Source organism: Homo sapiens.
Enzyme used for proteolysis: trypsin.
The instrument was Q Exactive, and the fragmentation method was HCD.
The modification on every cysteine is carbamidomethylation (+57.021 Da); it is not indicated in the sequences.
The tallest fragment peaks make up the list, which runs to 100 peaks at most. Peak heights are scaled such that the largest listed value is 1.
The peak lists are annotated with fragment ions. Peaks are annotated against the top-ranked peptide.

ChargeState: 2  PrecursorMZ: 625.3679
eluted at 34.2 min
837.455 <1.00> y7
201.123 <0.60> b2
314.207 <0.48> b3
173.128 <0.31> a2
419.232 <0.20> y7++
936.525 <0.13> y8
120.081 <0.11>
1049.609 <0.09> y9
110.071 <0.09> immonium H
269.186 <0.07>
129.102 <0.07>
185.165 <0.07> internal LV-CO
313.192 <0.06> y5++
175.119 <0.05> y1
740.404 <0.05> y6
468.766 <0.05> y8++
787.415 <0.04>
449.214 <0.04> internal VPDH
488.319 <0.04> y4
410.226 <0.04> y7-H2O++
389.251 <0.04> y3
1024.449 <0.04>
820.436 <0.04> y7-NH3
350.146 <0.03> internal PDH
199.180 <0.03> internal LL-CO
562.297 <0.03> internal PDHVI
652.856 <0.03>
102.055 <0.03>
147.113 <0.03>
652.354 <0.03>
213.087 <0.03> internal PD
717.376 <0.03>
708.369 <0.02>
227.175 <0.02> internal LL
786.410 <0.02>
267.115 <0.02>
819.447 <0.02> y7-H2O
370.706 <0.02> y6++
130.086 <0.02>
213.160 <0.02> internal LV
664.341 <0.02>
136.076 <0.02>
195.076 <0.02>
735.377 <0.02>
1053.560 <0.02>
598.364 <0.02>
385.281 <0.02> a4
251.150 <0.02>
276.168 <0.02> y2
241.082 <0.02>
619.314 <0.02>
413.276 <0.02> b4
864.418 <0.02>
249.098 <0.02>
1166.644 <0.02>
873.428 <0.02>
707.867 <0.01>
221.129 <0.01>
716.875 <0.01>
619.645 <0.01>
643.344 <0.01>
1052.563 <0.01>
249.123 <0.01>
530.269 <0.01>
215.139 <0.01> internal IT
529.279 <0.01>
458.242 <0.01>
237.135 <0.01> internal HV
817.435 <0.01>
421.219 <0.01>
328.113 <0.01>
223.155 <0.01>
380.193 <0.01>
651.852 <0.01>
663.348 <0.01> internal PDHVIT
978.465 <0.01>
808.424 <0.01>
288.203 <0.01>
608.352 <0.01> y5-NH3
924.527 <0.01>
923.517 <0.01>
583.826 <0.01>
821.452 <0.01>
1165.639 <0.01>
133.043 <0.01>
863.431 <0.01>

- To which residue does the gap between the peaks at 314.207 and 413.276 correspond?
  Peak-to-peak difference 99.069; matches valine (V), residue mass 99.068.

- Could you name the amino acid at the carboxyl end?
  The residue is arginine (R).

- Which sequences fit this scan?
  SLLVPDHVITR
Probability correct: 99%